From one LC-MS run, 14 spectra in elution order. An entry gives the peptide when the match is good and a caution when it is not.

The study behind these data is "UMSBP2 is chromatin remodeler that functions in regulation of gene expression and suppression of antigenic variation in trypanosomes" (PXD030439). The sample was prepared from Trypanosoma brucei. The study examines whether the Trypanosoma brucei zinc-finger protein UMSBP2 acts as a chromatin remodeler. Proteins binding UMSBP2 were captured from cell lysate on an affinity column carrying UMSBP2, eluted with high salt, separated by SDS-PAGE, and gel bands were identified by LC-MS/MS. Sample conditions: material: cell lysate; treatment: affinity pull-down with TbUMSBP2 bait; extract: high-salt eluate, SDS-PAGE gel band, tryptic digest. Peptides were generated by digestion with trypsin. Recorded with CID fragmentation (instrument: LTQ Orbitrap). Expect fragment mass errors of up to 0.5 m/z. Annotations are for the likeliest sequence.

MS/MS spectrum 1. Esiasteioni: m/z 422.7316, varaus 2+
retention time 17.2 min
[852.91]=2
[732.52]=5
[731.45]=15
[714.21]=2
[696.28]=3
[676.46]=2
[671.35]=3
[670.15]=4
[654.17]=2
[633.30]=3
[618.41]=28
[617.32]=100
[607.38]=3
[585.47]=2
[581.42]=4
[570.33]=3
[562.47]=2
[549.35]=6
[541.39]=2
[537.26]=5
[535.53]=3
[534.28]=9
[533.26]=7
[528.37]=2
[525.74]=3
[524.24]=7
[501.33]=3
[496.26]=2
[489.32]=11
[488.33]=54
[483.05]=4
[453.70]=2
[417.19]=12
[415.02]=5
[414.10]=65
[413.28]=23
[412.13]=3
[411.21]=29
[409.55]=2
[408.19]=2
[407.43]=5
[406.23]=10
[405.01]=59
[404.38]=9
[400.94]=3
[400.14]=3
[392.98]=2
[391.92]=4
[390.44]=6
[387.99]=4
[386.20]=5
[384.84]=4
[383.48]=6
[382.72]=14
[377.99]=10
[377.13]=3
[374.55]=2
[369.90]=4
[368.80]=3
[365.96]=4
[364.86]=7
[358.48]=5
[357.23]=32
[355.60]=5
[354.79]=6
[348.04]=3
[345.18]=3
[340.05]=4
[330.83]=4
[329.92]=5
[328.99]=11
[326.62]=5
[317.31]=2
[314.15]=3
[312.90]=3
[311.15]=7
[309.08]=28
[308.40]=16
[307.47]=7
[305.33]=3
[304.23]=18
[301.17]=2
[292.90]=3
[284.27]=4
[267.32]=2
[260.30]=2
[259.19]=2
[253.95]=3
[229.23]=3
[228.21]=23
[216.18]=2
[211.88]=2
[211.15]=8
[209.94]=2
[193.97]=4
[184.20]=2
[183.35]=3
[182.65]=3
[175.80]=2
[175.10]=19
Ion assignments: y1+ 175.10, y2+ 304.23, y3+ 417.19, y4+ 488.33, y5+ 617.32, y6+ 731.45, b2+ 228.21, b3+ 357.23, b5+ 541.39, b2-NH3+ 211.15, b4-NH3+ 411.21, prec-H2O++ 414.10, b4-NH3+ isotope 412.13, y4+ isotope 489.32, y5+ isotope 618.41, y6+ isotope 732.52
Proposed peptide: LNEAIER
Conf.: 0.99
Not ruled out: n/a

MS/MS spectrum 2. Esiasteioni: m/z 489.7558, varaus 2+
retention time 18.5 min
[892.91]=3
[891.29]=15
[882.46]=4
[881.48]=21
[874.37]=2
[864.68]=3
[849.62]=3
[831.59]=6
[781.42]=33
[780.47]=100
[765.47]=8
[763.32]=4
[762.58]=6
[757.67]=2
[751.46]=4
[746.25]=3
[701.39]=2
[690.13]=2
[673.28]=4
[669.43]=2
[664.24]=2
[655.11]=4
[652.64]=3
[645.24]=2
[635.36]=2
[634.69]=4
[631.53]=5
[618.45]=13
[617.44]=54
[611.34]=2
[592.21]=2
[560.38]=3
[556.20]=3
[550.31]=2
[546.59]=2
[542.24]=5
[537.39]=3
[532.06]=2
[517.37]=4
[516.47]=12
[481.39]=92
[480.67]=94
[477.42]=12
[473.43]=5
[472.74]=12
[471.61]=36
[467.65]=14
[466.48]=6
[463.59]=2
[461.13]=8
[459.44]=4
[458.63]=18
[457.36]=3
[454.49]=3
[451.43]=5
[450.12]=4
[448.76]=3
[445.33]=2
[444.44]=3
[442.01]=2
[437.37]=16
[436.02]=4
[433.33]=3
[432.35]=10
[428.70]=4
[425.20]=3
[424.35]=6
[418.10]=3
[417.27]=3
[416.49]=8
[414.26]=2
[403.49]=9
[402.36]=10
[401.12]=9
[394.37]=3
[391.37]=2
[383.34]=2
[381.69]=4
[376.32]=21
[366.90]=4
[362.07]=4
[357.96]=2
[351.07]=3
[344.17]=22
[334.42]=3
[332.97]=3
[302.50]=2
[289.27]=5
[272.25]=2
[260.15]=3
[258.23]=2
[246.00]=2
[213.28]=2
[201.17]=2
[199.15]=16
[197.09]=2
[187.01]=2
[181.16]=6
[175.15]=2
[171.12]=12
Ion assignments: no assignments
Proposed peptide: no reliable match

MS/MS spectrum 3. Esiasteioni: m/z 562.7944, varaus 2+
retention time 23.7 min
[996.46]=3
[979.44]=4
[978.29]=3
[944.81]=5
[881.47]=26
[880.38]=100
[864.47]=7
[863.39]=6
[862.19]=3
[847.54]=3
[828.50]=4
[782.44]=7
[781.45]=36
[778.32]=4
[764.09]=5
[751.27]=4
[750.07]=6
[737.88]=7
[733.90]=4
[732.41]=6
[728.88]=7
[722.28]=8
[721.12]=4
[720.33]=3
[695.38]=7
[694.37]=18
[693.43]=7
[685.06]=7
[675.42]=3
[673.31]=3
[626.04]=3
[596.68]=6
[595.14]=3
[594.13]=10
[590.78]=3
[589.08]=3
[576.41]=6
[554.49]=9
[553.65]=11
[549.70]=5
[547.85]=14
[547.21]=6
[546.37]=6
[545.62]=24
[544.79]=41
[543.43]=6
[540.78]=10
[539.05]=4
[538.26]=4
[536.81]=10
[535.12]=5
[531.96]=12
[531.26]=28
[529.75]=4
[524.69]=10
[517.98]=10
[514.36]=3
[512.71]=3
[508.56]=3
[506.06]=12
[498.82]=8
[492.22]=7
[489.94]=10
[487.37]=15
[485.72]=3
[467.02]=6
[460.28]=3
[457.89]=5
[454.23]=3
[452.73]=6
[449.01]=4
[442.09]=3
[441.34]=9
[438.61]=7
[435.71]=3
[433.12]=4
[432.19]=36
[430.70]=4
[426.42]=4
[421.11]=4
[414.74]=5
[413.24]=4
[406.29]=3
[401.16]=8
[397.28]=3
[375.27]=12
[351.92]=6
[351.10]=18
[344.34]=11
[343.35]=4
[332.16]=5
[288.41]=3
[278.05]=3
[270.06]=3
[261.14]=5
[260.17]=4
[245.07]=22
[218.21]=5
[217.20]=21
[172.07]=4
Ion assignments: y2+ 261.14, y3+ 375.27, y4+ 432.19, y5+ 531.26, y6+ 694.37, y7+ 781.45, y8+ 880.38, b2+ 245.07, b5+ 594.13, b6+ 693.43, b8+ 864.47, y8-NH3+ 863.39, b4-H2O+ 413.24, b6-H2O+ 675.42, b7-H2O+ 732.41, a2+ 217.20, prec-H2O++ 553.65, y4+ isotope 433.12, b5+ isotope 595.14, y6+ isotope 695.38, y7+ isotope 782.44, y8+ isotope 881.47
Proposed peptide: MIVSYVGNNK
Conf.: 0.99
Not ruled out: n/a

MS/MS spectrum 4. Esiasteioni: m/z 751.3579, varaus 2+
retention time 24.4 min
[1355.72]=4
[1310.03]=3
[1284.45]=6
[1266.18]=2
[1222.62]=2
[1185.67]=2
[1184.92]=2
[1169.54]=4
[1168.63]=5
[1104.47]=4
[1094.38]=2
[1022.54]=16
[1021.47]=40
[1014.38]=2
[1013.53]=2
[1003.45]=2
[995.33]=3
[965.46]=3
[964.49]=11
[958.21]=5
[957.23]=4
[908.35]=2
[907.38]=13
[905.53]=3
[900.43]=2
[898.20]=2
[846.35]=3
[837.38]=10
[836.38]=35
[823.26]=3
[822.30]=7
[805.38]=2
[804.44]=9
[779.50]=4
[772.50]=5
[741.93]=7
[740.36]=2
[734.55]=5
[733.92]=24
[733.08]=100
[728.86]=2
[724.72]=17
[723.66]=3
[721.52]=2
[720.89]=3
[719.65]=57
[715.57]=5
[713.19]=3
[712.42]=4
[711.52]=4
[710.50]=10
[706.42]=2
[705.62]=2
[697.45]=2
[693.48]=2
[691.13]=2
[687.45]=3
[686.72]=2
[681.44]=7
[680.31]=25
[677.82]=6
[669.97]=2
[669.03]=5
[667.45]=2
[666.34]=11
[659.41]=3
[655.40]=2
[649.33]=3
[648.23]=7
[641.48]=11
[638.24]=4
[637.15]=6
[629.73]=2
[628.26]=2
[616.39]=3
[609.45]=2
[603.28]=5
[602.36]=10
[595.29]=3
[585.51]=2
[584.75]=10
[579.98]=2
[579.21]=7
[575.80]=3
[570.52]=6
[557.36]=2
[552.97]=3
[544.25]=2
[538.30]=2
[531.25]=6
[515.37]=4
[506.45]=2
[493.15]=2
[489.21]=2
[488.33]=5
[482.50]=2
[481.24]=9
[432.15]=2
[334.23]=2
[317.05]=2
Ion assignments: y4+ 432.15, y5+ 579.21, y6+ 680.31, y8+ 836.38, y9+ 907.38, y10+ 964.49, y11+ 1021.47, y12++ 584.75, y13++ 641.48, b4+ 481.24, b5+ 538.30, b6+ 595.29, b7+ 666.34, b9+ 822.30, b13+ 1284.45, y11-H2O+ 1003.45, b7-H2O+ 648.23, b9-H2O+ 804.44, b7-H2O+ isotope 649.33, b7+ isotope 667.45, y6+ isotope 681.44, b9-H2O+ isotope 805.38, b9+ isotope 823.26, y8+ isotope 837.38, y9+ isotope 908.35, y10+ isotope 965.46, y11+ isotope 1022.54
Proposed peptide: YGLM(+15.99)GGAGVTM(+15.99)DVAK
Conf.: 0.99
Not ruled out: n/a

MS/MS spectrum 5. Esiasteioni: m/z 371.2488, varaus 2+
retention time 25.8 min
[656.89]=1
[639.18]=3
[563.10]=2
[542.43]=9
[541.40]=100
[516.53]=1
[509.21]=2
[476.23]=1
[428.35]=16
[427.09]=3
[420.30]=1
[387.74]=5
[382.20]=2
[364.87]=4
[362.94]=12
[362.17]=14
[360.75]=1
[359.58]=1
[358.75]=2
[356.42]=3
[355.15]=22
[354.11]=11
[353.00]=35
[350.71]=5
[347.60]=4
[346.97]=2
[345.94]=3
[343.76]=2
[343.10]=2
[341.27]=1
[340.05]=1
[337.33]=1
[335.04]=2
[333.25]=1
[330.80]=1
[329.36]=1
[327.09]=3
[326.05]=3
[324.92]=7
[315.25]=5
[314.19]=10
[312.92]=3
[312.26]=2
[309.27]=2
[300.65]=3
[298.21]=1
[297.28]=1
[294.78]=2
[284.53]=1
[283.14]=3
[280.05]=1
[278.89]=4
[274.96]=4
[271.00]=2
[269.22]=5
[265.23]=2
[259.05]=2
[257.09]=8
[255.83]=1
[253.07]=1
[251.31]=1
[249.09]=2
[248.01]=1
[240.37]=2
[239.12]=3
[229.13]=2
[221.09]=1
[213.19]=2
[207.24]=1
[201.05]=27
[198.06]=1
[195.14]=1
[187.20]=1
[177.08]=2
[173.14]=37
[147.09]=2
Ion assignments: no assignments
Proposed peptide: not identified

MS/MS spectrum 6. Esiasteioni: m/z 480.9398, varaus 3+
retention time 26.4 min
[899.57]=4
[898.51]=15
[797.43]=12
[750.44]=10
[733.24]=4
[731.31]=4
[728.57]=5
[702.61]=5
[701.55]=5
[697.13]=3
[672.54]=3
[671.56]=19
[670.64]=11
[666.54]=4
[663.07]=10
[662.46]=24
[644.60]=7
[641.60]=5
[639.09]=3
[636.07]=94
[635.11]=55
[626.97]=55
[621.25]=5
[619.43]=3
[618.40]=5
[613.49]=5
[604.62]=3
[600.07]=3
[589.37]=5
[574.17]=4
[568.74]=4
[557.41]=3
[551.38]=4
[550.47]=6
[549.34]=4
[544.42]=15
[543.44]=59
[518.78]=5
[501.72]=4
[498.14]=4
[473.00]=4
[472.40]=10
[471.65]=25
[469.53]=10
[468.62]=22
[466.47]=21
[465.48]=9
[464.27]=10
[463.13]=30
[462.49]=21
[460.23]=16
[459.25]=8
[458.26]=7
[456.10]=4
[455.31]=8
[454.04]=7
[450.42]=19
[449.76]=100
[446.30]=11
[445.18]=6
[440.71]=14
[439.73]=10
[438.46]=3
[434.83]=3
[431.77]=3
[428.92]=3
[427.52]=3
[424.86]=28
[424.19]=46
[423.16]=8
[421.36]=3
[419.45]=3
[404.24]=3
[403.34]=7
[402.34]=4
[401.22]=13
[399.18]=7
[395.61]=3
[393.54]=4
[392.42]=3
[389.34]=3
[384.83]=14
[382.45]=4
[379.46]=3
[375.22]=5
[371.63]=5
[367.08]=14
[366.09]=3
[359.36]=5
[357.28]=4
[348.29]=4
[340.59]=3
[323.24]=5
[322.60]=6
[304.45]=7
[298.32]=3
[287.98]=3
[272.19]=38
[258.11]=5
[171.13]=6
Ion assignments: y3+ 359.36, y4+ 446.30, y5+ 543.44, y5++ 272.19, y11++ 636.07, y11+++ 424.19, y12++ 671.56, b2+ 171.13, b7+ 797.43, b8+ 898.51, b8++ 449.76, y11-H2O++ 626.97, y12-H2O++ 662.46, y5+ isotope 544.42, b8+ isotope 899.57
Proposed peptide: VALRPEMTPSLAR
Conf.: 0.99
Not ruled out: n/a

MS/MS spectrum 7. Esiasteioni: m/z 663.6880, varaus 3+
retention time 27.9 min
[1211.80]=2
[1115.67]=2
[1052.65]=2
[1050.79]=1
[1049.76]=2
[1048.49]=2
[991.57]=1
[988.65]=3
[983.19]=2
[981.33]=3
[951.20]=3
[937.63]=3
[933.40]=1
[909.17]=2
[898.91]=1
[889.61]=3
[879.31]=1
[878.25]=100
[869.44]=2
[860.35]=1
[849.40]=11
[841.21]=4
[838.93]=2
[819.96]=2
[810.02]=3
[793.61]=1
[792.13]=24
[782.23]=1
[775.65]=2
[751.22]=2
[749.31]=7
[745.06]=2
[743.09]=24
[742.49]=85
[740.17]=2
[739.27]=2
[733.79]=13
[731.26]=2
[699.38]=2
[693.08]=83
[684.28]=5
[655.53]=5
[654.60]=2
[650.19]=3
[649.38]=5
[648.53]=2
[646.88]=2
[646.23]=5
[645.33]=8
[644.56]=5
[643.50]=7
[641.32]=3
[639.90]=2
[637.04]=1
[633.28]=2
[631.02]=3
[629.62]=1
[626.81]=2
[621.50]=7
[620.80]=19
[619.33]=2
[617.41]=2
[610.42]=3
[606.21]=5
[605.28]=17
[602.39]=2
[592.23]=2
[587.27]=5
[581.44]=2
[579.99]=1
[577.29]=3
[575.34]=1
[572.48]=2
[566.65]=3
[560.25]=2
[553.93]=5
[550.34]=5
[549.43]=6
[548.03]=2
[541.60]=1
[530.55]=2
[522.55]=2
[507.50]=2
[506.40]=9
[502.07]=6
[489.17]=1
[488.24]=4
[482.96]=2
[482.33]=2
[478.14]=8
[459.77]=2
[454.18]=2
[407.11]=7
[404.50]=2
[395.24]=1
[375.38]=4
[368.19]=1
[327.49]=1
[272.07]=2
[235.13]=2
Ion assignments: y11++ 620.80, y13++ 693.08, y14++ 742.49, y15++ 792.13, y16++ 849.40, y17++ 878.25, b2+ 235.13, b4+ 407.11, b5+ 506.40, b6+ 605.28, b8+ 749.31, b6-H2O+ 587.27, b7-NH3+ 645.33, y14-H2O++ or y14-NH3++ 733.79, b5+ isotope 507.50, b6+ isotope 606.21, b7-NH3+ isotope 646.23
Proposed peptide: AYGDVVGSPRPDVSTTVLR
Conf.: 0.99
Not ruled out: n/a

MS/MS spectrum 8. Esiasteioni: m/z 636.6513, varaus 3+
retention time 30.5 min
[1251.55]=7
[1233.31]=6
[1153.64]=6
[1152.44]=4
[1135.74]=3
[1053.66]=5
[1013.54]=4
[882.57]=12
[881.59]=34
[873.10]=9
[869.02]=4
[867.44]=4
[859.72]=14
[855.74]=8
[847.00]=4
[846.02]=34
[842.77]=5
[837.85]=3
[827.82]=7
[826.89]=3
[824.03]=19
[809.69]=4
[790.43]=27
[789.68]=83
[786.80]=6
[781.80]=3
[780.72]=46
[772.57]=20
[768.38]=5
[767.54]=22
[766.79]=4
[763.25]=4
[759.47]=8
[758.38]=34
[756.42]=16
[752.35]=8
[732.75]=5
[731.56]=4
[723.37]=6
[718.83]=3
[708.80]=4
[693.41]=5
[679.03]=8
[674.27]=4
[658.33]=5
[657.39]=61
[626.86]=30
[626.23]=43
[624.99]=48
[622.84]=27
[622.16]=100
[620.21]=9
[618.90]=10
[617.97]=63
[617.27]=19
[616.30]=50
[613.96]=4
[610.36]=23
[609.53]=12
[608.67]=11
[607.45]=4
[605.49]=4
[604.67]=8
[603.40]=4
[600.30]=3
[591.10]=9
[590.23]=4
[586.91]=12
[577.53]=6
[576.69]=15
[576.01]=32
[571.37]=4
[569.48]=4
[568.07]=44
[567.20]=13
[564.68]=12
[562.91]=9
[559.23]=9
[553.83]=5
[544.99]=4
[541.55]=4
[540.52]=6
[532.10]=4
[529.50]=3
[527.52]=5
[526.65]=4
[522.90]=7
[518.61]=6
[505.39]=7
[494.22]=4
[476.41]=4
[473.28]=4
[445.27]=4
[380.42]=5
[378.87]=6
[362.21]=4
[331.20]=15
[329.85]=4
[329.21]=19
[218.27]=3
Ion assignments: y2+ 331.20, y10++ 617.97, y12++ 723.37, b5+ 576.01, b11++ 624.99, b14++ 789.68, b15++ 867.44, y10-H2O++ 609.53, b11-H2O++ 616.30, y9++ or b10++ 568.07, y6-NH3+ or b7-H2O+ 756.42
Proposed peptide: DAM(+15.99)ELPTLM(+15.99)TNQSLRR
Conf.: 0.30
Not ruled out: n/a

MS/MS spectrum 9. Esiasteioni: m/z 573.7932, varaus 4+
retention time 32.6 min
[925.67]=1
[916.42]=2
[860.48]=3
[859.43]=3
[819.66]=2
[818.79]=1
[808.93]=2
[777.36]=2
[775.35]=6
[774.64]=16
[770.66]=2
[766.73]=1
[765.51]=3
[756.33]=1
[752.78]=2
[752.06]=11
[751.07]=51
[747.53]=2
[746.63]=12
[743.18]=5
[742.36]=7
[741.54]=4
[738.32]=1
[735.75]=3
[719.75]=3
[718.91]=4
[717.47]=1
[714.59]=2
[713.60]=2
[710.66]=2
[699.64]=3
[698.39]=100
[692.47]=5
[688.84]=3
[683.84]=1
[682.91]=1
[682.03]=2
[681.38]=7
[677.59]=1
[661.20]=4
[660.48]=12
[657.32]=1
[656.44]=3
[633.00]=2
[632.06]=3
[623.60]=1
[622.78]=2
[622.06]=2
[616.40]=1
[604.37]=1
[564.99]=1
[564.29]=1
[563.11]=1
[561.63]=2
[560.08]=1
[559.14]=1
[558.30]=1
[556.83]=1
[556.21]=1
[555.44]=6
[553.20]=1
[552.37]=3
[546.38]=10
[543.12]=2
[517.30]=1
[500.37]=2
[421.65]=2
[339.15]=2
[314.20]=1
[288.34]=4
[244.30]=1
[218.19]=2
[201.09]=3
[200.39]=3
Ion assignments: no assignments
Proposed peptide: unidentified

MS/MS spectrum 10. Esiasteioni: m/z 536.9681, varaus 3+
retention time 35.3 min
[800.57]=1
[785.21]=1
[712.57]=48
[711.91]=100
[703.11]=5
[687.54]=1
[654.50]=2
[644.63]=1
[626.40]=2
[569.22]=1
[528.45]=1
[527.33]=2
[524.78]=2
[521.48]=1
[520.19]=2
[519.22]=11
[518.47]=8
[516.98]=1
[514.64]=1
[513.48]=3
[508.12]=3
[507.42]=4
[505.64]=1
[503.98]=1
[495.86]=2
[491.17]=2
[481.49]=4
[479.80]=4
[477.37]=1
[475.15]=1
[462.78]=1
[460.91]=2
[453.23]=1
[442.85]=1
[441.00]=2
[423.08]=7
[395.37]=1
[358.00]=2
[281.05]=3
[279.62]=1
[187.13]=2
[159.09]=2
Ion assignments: no assignments
Proposed peptide: unknown

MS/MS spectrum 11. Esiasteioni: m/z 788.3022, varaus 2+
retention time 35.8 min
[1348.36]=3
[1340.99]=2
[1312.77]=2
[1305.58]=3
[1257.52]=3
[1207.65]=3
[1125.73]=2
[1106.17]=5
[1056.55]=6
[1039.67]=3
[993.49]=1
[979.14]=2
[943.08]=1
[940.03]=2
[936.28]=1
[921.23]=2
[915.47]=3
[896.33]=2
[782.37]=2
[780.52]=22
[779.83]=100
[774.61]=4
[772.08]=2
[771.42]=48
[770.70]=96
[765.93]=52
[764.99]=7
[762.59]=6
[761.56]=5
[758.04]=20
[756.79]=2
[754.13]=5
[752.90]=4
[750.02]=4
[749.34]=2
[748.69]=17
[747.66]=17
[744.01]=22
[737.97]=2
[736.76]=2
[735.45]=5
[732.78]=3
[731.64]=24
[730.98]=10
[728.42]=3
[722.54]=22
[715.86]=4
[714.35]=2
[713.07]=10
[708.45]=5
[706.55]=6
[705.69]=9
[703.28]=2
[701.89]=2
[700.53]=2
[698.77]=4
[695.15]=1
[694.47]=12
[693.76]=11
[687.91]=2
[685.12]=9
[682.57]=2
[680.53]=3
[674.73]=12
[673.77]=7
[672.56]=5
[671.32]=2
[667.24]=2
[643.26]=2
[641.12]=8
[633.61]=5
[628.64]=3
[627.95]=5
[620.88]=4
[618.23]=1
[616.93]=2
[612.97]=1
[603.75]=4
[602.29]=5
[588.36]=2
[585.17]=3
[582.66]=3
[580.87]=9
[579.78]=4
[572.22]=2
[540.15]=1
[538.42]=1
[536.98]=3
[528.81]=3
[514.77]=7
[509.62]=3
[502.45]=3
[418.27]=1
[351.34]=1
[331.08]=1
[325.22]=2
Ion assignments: no assignments
Proposed peptide: no peptide assigned

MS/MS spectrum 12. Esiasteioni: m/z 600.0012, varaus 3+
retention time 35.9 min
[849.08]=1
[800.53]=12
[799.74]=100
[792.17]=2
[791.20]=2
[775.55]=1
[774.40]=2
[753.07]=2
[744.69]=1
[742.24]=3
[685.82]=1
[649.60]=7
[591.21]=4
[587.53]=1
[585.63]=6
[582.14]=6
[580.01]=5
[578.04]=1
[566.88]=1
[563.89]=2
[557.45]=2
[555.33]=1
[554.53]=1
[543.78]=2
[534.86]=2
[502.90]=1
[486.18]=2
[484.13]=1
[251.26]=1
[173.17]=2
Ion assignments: y11++ 649.60, y13++ 742.24, y14++ 799.74
Proposed peptide: TVDNAALLAEIDQLRR
Conf.: 0.90
Not ruled out: n/a

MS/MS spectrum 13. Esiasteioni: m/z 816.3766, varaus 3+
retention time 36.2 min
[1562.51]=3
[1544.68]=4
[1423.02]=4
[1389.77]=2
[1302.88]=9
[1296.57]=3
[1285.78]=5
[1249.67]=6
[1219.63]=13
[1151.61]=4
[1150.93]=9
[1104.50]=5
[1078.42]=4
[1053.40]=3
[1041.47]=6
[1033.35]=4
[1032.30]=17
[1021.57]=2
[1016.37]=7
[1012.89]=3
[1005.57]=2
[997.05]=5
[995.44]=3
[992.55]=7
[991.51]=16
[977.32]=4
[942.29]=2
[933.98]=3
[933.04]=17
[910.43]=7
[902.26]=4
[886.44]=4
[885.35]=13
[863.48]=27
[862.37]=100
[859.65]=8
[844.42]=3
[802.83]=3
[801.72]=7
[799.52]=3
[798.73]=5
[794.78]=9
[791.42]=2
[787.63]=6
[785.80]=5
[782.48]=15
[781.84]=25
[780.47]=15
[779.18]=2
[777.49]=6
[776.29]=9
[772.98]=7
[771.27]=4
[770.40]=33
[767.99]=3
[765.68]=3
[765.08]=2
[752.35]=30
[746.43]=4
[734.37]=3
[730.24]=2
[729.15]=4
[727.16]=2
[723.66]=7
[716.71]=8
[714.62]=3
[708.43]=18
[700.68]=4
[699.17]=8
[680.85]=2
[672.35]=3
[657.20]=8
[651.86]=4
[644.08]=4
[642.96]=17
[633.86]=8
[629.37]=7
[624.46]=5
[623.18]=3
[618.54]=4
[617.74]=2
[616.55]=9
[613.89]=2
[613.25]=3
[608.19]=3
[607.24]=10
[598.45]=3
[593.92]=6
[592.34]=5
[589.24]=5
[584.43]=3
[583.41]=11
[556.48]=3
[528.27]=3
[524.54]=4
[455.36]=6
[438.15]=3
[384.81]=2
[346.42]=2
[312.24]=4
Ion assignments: y4+ 583.41, y7+ 885.35, y8+ 1032.30, y13++ 780.47, b3+ 312.24, b12++ 616.55, b13+ 1302.88, b14++ 708.43, b15++ 781.84, b18++ 933.04, b21++ 1150.93, b13-H2O++ 642.96, y4+ isotope 584.43, y7+ isotope 886.44, y8+ isotope 1033.35
Proposed peptide: TPIM(+15.99)GSIGDQQSALFGNMC(+57.02)FEK
Conf.: 0.90
Not ruled out: n/a

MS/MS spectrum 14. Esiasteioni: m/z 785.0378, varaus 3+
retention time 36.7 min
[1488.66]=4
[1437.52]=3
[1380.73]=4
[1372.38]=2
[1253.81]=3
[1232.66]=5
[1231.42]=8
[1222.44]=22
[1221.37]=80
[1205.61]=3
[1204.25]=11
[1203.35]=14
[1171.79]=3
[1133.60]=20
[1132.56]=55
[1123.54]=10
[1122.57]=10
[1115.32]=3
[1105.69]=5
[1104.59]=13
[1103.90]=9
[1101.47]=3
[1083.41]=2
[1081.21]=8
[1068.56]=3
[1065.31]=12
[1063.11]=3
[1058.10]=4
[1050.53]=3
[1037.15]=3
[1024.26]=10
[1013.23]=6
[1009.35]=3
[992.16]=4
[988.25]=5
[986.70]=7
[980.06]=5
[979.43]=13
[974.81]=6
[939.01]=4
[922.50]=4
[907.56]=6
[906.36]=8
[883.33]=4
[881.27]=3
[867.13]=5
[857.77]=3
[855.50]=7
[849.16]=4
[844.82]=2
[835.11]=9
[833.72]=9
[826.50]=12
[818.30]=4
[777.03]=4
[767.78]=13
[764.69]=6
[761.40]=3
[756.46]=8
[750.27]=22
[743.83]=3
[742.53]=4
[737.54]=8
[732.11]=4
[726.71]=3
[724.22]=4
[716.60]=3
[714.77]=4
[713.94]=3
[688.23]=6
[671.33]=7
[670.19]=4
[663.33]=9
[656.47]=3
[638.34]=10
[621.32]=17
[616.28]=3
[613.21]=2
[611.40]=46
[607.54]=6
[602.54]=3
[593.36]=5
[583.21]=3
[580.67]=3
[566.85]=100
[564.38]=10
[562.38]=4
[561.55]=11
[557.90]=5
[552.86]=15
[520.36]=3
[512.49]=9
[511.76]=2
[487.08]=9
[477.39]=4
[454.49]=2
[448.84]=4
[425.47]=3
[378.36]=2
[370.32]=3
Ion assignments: y4+ 477.39, y5+ 564.38, y6+ 621.32, y7+ 750.27, y9+ 906.36, y11+ 1132.56, y11++ 566.85, y12++ 616.28, y16++ 833.72, b6+ 688.23, b8+ 922.50, b9+ 1009.35, b10+ 1122.57, b11+ 1221.37, b11++ 611.40, b20++ 1024.26, b21++ 1103.90, b19-H2O++ 979.43, y11+ isotope 1133.60, b11+ isotope 1222.44
Proposed peptide: TQDEDVFSSLVPEGVEGSVAC(+57.02)K
Conf.: 0.99
Not ruled out: n/a